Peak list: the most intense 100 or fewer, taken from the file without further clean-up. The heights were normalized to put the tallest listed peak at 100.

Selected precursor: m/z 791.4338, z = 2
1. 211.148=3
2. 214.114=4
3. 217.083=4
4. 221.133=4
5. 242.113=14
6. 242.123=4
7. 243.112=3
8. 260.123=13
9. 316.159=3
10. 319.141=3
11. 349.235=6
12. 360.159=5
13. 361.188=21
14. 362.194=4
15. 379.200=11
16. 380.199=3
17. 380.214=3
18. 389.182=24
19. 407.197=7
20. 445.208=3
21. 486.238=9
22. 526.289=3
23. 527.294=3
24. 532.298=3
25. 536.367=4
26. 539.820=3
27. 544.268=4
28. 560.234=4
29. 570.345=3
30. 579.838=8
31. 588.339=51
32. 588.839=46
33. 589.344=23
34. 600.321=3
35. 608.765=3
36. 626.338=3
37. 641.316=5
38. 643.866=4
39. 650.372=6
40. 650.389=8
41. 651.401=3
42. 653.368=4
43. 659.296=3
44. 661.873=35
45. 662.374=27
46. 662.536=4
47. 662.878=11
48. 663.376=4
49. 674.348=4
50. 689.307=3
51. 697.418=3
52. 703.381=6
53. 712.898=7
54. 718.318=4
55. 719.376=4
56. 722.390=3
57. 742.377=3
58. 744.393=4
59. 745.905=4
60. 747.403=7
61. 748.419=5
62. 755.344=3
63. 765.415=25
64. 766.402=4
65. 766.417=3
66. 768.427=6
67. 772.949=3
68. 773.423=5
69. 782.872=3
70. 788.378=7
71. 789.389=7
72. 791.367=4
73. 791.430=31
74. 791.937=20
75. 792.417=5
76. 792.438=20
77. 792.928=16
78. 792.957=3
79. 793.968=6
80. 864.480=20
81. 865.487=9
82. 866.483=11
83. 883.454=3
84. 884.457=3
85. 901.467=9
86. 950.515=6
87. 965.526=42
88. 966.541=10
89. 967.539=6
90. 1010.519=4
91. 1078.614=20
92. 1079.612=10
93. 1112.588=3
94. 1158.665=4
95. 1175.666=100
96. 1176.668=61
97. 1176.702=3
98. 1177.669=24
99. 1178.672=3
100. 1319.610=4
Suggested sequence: SATFPLTVDDFIKK
How sure: 99%
Close rivals: none
Mods: none | Precursor error: +5.1 ppm | Matched intensity: 69% | Bond coverage: 7 of 13 | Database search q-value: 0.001 | Precursor neutral mass: 1580.853 Da | Cleavage: one end was not made by the enzyme | Residues whose order the peaks leave open: S1-T3, D10-K14
Assigned peaks:
mz,ion
242.11,b3-H2O
260.12,b3
379.20,a4
389.18,b4-H2O
407.20,b4
486.24,b5-H2O
526.29,int. PLTVD
539.82,y9++
588.34,y10++
588.84,y10++ iso1
589.34,y10++ iso2
641.32,int. PLTVDD
650.39,y5
653.37,y11-NH3++
661.87,y11++
662.37,y11++ iso1
662.88,y11++ iso2
663.38,y11++ iso3
703.38,y12-H2O++
747.40,y6-H2O
765.42,y6
766.42,y6 iso1
791.43,precursor++
791.94,precursor++ iso1
792.44,precursor++ iso2
864.48,y7
865.49,y7 iso1
965.53,y8
1078.61,y9
1079.61,y9 iso1
1158.67,y10-NH3
1175.67,y10
1176.67,y10 iso1
1177.67,y10 iso2
1178.67,y10 iso3

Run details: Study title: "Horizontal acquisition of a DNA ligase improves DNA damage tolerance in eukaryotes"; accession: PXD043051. Taxonomy: Adineta vaga. Recorded for this sample: material: whole animal soluble protein extract. Proteins were subjected to digestion with trypsin. Instrument = timsTOF Pro.